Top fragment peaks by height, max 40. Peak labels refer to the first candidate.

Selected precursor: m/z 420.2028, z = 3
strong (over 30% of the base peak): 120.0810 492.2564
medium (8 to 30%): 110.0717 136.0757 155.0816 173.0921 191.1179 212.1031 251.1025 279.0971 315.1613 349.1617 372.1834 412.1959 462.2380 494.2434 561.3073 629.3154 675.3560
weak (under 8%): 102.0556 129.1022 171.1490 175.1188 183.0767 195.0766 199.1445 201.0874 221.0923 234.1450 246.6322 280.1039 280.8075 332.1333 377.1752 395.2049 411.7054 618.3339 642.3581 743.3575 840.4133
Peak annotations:
- 175.1188: y1 +R
- 395.2049: y3 +YG
- 492.2564: y4 +P
- 246.6322: y4++
- 629.3154: y5 +H
- 315.1613: y5++
- 743.3575: y6 +N
- 372.1834: y6++
- 840.4133: y7 +P
- 494.2434: y8++ +F
- 201.0874: b2 +EA
- 412.1959: y7-NH3++
- 183.0767: b2-H2O
- 102.0556: a1
- 173.0921: a2
- 212.1031: internal PN
- 221.0923: internal YG
- 349.1617: internal PNH
- 110.0717: Imm-H
- 120.0810: Imm-F
- 136.0757: Imm-Y
Top candidate: EAAFPNHPYGR (very high, 99%)
PTMs: none; Theoretical neutral mass: 1257.5891 Da; Precursor mass error: -2.0 ppm; Intensity explained: 69%; Observed mass: 1257.587 Da; Stretches of unproven order: E1-A2, Y9-G10

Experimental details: The sample under study is from Methylocystis hydrogenophila. Sample details: strain: SC2; material: cells. The digesting enzyme was trypsin. The spectra were recorded on Q Exactive.